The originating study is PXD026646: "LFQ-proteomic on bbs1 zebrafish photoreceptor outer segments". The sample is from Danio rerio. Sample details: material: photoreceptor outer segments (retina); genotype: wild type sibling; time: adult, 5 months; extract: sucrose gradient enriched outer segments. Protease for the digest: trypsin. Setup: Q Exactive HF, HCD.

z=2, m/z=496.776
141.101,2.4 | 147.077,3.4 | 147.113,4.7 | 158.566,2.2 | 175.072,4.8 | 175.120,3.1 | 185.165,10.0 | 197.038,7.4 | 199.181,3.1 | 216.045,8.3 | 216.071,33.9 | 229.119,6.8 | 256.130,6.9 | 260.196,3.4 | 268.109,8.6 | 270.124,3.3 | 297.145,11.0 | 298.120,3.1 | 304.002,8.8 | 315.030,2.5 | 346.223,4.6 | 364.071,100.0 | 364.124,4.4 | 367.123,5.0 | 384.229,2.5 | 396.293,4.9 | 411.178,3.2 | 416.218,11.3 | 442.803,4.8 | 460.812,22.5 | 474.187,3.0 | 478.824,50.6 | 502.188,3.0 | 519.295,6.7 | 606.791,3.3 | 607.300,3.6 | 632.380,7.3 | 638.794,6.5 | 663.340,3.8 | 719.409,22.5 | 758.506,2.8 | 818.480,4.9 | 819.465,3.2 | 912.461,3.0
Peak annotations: 147.113 y1; 260.196 y2; 519.295 y5; 632.380 y6; 719.409 y7; 818.480 y8; 175.072 b2; 256.130 b3-H2O; 147.077 a2
Candidate sequences: {"SSVSLGAMLK": "99%"}
PTMs: none
Formula: C42H77N11O14S
Calculated mass: 991.5372 Da
Explained intensity: 15%
Backbone bonds with an ion: 6 of 9
Protein: Regulator of G-protein signaling 9a isoform X1 (rgs9a, A0AC58IZN6)
Position in protein: 243-252
Species: Danio rerio